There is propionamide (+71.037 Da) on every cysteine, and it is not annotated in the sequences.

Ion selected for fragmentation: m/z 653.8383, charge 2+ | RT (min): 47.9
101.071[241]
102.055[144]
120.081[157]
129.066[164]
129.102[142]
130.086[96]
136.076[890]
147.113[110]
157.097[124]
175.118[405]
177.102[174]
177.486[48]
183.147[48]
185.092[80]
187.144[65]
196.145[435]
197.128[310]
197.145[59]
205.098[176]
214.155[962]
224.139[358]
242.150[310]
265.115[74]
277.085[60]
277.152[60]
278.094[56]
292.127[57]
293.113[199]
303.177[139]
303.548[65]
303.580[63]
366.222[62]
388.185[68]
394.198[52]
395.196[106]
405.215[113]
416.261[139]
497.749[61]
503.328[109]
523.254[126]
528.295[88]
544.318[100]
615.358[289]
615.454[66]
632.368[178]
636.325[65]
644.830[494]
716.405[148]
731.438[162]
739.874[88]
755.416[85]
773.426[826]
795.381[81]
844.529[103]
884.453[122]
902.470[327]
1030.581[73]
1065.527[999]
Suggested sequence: QIYEGTAQIQR
Assignment confidence: 0.99
Molecular formula: C56H91N17O19 | Precursor mass error: -4.3 ppm | Intensity explained: 65% | Backbone bonds with an ion: 9 of 10 | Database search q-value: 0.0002 | Protein: Medium-chain specific acyl-CoA dehydrogenase, mitochondrial (ACADM, Q3SZB4) | Protein positions: 398-408 | Neutral mass: 1305.662 Da | Peptide ends: one end was not made by the enzyme
Peak assignments:
| m/z | ion |
|---|---|
| 175.12 | y1 |
| 303.18 | y2 |
| 416.26 | y3 |
| 544.32 | y4 |
| 615.36 | y5 |
| 716.41 | y6 |
| 773.43 | y7 |
| 902.47 | y8 |
| 1065.53 | y9 |
| 242.15 | b2 |
| 405.22 | b3 |
| 755.42 | y7-H2O |
| 884.45 | y8-H2O |
| 224.14 | b2-H2O |
| 388.19 | b3-NH3 |
| 101.07 | a1 |
| 214.16 | a2 |
| 644.83 | prec-H2O++ |
| 277.15 | internal IY |
| 293.11 | internal YE |
| 102.06 | imm. E |
| 136.08 | imm. Y |

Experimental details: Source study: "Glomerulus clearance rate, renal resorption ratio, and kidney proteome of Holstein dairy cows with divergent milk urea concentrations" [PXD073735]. Source species: Bos taurus. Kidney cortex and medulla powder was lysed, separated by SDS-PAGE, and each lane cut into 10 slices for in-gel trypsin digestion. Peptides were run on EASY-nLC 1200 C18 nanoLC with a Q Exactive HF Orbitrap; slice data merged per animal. Experimental condition: strain: German Holstein; material: kidney cortex and medulla; medium: total mixed ration, 15% crude protein. The proteins were cleaved with trypsin. Source instrument: Q Exactive HF.